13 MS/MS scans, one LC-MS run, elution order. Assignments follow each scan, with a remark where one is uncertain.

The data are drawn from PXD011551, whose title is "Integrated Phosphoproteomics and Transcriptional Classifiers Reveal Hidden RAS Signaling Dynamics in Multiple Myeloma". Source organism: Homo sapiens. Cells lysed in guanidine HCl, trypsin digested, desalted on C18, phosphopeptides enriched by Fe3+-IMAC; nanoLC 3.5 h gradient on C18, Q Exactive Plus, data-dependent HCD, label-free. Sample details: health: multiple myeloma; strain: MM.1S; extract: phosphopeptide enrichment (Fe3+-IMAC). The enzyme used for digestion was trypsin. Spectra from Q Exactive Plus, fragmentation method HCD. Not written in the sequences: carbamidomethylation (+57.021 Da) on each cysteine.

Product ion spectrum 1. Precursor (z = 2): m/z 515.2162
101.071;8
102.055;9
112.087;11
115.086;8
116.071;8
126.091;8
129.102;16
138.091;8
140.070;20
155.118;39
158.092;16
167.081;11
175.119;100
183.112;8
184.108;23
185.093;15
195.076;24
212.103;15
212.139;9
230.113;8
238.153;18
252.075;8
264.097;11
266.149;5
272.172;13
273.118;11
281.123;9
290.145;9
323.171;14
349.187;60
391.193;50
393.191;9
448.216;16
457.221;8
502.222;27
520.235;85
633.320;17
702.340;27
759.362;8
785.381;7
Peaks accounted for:
ion	m/z
a1	101.071
imm(E)	102.055
imm(R-17)	112.087
y1-17	158.092
y1	175.119
b2-18	212.103
b2	230.113
y2-17	273.118
y2	290.145
y3	391.193
y4-18	502.222
y4	520.235
y5	633.320
y6-98	702.340
Best candidate: QTS[Phospho]IETDR [98%]
Share of listed intensity explained: 51% | Cleavages seen: 6 of 7 | Species: Homo sapiens

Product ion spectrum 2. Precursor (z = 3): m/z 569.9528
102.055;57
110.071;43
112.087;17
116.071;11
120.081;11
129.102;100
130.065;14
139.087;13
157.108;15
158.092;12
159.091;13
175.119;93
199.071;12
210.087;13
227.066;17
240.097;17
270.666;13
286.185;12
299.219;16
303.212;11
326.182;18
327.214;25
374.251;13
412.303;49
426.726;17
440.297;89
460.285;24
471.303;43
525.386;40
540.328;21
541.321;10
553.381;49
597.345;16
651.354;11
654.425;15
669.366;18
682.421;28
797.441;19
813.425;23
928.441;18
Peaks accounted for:
ion	m/z
imm(E)	102.055
imm(R-17)	112.087
y1-18	157.108
y1-17	158.092
y1	175.119
y5-98^2	270.666
y2-17	286.185
a3	299.219
y2	303.212
b3	327.214
y3	374.251
a4	412.303
b4	440.297
y4	471.303
a5	525.386
y5-98	540.328
b5	553.381
a6	654.425
y6-98	669.366
b6	682.421
y8-98	813.425
y9-98	928.441
Best candidate: RGILLEDGSES[Phospho]PAKR [99%]
Share of listed intensity explained: 64% | Cleavages seen: 8 of 14 | Species: Homo sapiens

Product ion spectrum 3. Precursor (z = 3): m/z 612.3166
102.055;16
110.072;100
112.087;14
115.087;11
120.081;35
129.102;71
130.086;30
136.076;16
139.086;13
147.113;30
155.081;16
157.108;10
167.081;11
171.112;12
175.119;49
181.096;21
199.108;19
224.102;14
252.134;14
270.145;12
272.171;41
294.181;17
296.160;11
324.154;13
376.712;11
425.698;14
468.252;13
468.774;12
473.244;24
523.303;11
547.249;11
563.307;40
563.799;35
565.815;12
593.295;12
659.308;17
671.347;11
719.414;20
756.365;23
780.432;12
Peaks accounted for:
ion	m/z
imm(E)	102.055
imm(H)	110.072
imm(R-17)	112.087
imm(F)	120.081
y1-18	129.102
y1-17	130.086
y1	147.113
b2^2	157.108
PTA-18 internal	252.134
PTA internal	270.145
y2	294.181
b6-98^2	376.712
b6^2	425.698
b8-98^2	468.774
b4	593.295
Best candidate: RRLS[Phospho]EQLAHTPTAFK [90%]
Share of listed intensity explained: 46% | Cleavages seen: 5 of 14 | Species: Homo sapiens

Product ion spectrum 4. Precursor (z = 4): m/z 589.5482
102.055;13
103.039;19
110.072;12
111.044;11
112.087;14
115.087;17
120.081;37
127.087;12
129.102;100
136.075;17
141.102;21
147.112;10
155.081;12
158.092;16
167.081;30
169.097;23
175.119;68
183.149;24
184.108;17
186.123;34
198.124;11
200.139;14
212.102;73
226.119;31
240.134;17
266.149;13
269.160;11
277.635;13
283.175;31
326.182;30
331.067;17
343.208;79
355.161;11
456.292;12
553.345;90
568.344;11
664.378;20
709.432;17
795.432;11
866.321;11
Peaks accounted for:
ion	m/z
imm(E)	102.055
imm(R-17)	112.087
y1-17	158.092
y1	175.119
b2	200.139
GPG internal	212.102
AGP internal	226.119
b3-98	269.160
PGK internal	283.175
y3-17	326.182
y3	343.208
PQE internal	355.161
y4	456.292
y5	553.345
b6-98	568.344
y6-17	664.378
Best candidate: KAS[Phospho]LSVAGPGKPQEEDQPLPAR [50%]; or KASLS[Phospho]VAGPGKPQEEDQPLPAR [40%]
Species: Homo sapiens

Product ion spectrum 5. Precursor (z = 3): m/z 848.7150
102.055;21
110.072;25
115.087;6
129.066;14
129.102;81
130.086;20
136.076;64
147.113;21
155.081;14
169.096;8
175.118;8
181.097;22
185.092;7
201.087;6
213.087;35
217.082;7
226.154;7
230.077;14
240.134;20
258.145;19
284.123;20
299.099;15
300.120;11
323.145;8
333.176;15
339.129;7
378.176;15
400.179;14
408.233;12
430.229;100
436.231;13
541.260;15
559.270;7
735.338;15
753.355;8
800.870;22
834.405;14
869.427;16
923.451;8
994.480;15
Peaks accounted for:
ion	m/z
imm(E)	102.055
imm(H)	110.072
GA internal	129.066
y1-18	129.102
y1-17	130.086
y1	147.113
PG internal	155.081
AP internal	169.096
PD-28 internal	185.092
AE internal	201.087
PD internal	213.087
ES internal	217.082
AAP internal	240.134
y2-18	258.145
APD internal	284.123
PDS internal	300.120
b4	323.145
y3	333.176
y8-17^2	378.176
a5	408.233
y4	430.229
b5	436.231
y5-18	541.260
y5	559.270
b8-18	735.338
b8	753.355
b9-18	834.405
y9	869.427
b10	923.451
b11	994.480
Best candidate: GGAHLTESVAAPDSGASS[Phospho]PAAAEPGEK [65%]; or GGAHLTESVAAPDSGAS[Phospho]SPAAAEPGEK [20%]
Species: Homo sapiens

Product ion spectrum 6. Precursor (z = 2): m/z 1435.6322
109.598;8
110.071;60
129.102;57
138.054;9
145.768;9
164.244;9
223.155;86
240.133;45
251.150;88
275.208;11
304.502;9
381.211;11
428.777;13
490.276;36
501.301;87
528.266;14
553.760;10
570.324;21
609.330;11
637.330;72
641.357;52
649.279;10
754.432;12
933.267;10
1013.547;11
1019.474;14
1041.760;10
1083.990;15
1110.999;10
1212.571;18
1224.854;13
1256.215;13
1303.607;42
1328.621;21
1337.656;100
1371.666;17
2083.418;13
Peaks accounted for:
ion	m/z
imm(H)	110.071
y1-18	129.102
a2	223.155
b2	251.150
y2	275.208
b4-18	490.276
y4	501.301
y5-98	570.324
b5	637.330
y6-98	641.357
b11-98	1303.607
Best candidate: HIKEEPLS[Phospho]EEEPCTSTAIAS[Phospho]PEKK [35%]; or HIKEEPLSEEEPCTS[Phospho]TAIAS[Phospho]PEKK [25%]; or HIKEEPLSEEEPCT[Phospho]STAIAS[Phospho]PEKK [15%]; or HIKEEPLSEEEPCTST[Phospho]AIAS[Phospho]PEKK [10%]
Species: Homo sapiens

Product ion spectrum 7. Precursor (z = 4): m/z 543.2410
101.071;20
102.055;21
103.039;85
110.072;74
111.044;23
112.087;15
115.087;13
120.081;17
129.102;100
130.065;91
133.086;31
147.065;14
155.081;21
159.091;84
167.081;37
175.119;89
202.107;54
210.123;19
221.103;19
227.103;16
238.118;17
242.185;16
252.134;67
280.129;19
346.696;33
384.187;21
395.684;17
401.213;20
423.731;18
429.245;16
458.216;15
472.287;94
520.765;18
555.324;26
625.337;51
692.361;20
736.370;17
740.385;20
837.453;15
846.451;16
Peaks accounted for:
ion	m/z
imm(Q)	101.071
imm(E)	102.055
imm(H)	110.072
imm(R-17)	112.087
imm(W)	159.091
y1	175.119
b2	242.185
y6-98^2	346.696
y6^2	395.684
y8-98^2	423.731
y4	472.287
y5-98	555.324
y8-98	846.451
Best candidate: KLSSWDQAET[Phospho]PGHT[Phospho]PSLR [65%]; or KLSS[Phospho]WDQAETPGHT[Phospho]PSLR [10%]; or KLS[Phospho]SWDQAETPGHT[Phospho]PSLR [10%]
Species: Homo sapiens

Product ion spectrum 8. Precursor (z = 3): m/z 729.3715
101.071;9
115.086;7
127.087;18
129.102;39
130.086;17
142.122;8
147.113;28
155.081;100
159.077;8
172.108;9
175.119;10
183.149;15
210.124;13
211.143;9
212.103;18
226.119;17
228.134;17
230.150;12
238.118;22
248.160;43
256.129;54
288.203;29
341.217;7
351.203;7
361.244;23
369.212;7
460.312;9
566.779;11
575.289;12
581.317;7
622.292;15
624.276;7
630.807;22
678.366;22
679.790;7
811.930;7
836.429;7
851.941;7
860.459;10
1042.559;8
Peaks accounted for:
ion	m/z
imm(Q)	101.071
y1-18	129.102
y1-17	130.086
y1	147.113
a2	183.149
b2	211.143
PGA internal	226.119
y2-18	230.150
PGT-18 internal	238.118
y2	248.160
PGT internal	256.129
a4	341.217
b4-18	351.203
y3	361.244
b4	369.212
y4	460.312
y16-98^2	811.930
y17-98^2	860.459
y9	1042.559
Best candidate: IPGTPGAGGRLS[Phospho]PENNQVLTK [90%]
Share of listed intensity explained: 49% | Cleavages seen: 7 of 20 | Species: Homo sapiens

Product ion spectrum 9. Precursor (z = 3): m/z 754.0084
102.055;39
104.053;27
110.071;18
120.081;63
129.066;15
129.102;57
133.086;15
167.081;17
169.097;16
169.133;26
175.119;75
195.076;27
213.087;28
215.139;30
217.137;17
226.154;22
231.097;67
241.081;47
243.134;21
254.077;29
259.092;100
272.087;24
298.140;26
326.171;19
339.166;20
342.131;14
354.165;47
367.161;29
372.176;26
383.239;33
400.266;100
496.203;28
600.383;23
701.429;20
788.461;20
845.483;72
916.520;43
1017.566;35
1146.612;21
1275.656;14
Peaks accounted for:
ion	m/z
a1	102.055
imm(M)	104.053
AG internal	129.066
y1	175.119
EL-28 internal	215.139
PK internal	226.154
a2	231.097
b2-18	241.081
EL internal	243.134
b2	259.092
b3-18	354.165
b3	372.176
y3-17	383.239
y3	400.266
y5	600.383
y6	701.429
y7	788.461
y8	845.483
y9	916.520
y10	1017.566
y11	1146.612
y12	1275.656
Best candidate: EELMS[Phospho]SDLEETAGSTSIPKR [50%]; or EELMSS[Phospho]DLEETAGSTSIPKR [45%]
Species: Homo sapiens

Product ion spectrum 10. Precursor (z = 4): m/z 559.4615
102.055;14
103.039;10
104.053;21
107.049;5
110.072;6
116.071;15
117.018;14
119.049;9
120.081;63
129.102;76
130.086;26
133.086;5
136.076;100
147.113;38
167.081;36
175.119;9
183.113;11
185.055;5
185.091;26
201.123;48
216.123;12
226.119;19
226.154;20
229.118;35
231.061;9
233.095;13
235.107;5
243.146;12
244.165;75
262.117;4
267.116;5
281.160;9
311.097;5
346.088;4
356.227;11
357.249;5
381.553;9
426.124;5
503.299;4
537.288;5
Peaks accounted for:
ion	m/z
imm(E)	102.055
imm(M)	104.053
imm(F)	120.081
y1-18	129.102
y1-17	130.086
imm(Y)	136.076
y1	147.113
a2	201.123
y2-18	226.154
b2	229.118
DD internal	231.061
NK internal	243.146
y2	244.165
FN internal	262.117
DDD internal	346.088
NKL internal	356.227
y3	357.249
FNKL internal	503.299
Best candidate: VEMYS[Phospho]GS[Phospho]DDDDDFNKLPK [35%]; or VEMY[Phospho]S[Phospho]GSDDDDDFNKLPK [15%]; or VEMY[Phospho]SGS[Phospho]DDDDDFNKLPK [10%]

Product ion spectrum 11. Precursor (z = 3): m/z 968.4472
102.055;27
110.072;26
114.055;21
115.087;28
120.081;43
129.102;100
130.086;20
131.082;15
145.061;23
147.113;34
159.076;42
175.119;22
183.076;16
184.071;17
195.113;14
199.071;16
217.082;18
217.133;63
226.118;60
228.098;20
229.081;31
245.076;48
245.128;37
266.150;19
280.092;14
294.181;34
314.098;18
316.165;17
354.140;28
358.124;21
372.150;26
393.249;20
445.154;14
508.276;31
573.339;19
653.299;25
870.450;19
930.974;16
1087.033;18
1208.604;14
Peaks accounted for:
ion	m/z
imm(E)	102.055
imm(F)	120.081
y1-18	129.102
y1-17	130.086
a2	131.082
y1	147.113
b2	159.076
b3-18	228.098
y2	294.181
PFA internal	316.165
b5-18	372.150
y3	393.249
y4	508.276
y17^2	930.974
y23-98^2	1208.604
Best candidate: TGSGSPFAGNS[Phospho]PAREGEQDAASLKDVFK [60%]; or TGSGS[Phospho]PFAGNSPAREGEQDAASLKDVFK [20%]
Species: Homo sapiens

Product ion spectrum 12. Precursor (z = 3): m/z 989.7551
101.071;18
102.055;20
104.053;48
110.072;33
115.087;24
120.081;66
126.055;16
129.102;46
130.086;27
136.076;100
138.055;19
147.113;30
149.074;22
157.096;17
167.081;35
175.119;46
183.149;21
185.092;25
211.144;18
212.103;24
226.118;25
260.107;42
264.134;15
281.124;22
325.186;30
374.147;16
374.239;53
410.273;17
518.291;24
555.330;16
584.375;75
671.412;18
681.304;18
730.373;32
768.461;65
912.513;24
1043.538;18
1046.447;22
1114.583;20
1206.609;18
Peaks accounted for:
ion	m/z
imm(Q)	101.071
imm(M)	104.053
imm(F)	120.081
y1-18	129.102
y1-17	130.086
y1	147.113
b2	260.107
PLGG internal	325.186
b3	374.147
y4	374.239
y6	584.375
y7	671.412
y8	768.461
y10	912.513
y12	1114.583
Best candidate: MQNNSS[Phospho]PSIS[Phospho]PNTSFTSDGSPSPLGGIK [20%]; or MQNNSS[Phospho]PSISPNTSFT[Phospho]SDGSPSPLGGIK [10%]; or MQNNSSPSISPNTS[Phospho]FT[Phospho]SDGSPSPLGGIK [5%]; or MQNNSS[Phospho]PSISPNTS[Phospho]FTSDGSPSPLGGIK [5%]

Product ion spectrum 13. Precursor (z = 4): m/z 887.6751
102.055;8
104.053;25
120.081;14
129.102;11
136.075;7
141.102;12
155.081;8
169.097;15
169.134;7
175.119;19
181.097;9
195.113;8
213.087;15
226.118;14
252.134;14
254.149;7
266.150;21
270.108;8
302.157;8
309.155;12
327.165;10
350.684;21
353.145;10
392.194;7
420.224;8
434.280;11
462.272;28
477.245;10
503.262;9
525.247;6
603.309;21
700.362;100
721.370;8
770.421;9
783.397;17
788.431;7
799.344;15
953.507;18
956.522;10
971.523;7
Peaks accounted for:
ion	m/z
imm(E)	102.055
imm(M)	104.053
PA-28 internal	141.102
PG internal	155.081
PA internal	169.097
y1	175.119
PP internal	195.113
PD internal	213.087
PAG internal	226.118
PPG internal	252.134
PPA internal	266.150
PDG internal	270.108
y5^2	302.157
PAGT internal	327.165
y6^2	350.684
PAPPG internal	420.224
PPAPV internal	462.272
b6	525.247
y5	603.309
y6	700.362
b8	721.370
y7-98	783.397
y9-98	953.507
Best candidate: GAMPPAPVPAGTPAPPGPATMM[Oxidation]PDGTLGLT[Phospho]PPTTER [55%]